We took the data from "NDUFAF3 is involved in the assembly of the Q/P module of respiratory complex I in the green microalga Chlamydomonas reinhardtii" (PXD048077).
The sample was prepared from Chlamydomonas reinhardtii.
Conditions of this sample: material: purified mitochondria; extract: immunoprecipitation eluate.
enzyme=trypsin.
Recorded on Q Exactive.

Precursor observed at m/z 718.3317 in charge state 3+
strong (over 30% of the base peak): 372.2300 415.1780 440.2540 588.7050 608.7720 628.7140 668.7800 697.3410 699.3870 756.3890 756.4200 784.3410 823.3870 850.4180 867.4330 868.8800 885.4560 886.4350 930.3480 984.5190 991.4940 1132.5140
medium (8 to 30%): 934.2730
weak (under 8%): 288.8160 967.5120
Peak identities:
- 699.3870: y8
- 930.3480: b13
- 372.2300: y4
- 984.5190: y11
- 991.4940: y24++
- 885.4560: y10
- 867.4330: y10-H2O
- 756.3890: y9
- 967.5120: y11-NH3
Proposed peptide: GGGGASGGGDAGEPAAVEGAAGQPAGK (tentative, 60%)
Neutral mass: 2151.973 Da